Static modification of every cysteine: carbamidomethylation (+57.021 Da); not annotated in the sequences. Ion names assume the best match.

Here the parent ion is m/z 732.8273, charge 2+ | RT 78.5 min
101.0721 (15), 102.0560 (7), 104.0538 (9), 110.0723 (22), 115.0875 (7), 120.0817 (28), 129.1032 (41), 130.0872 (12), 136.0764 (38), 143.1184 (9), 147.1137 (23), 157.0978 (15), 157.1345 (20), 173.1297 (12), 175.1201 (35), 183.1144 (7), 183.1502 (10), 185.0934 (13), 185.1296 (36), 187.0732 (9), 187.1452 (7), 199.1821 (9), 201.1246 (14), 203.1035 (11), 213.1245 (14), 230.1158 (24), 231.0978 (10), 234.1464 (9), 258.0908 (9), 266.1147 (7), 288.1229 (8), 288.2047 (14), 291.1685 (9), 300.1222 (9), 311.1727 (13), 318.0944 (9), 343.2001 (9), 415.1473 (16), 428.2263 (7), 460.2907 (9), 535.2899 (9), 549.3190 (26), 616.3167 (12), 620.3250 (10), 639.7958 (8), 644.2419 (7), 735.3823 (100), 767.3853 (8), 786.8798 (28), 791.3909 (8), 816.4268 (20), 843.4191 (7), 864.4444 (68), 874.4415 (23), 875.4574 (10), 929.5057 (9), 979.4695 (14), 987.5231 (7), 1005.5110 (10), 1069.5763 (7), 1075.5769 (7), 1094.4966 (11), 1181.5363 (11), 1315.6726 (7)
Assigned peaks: 175.1201 [y1 +R] | 288.2047 [y2 +I] | 460.2907 [y4 +TA] | 620.3250 [y5 +C] | 767.3853 [y6 +F] | 864.4444 [y7 +P] | 979.4695 [y8 +D] | 1094.4966 [y9 +D] | 1181.5363 [y10 +S] | 639.7958 [y11++ +P] | 187.0732 [b2 +EG] | 266.1147 [b3-H2O] | 102.0560 [a1] | 300.1222 [internal-PSD] | 318.0944 [internal-SDD] | 415.1473 [internal-PSDD] | 120.0817 [imm(F)]
Top hit: EGPSDDPFCTAIR
Conf.: high, 99%
PTMs: only the fixed ones
Elemental formula: C61H93N17O23S
Precursor error: +3.4 ppm
Explained intensity: 27%
Bond coverage: 10 of 12
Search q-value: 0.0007
Protein match: Elongation factor 2 (EFT2, Q5A0M4)
Protein positions: 358-370
Organism: Candida albicans
Termini: one end was not made by the enzyme

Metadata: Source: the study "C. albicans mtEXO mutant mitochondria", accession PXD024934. The sample analysed here came from Candida albicans. Sample details: material: isolated mitochondria; extract: FASP trypsin digest. The digestion used trypsin. Recorded with HCD fragmentation (instrument: LTQ Orbitrap Elite).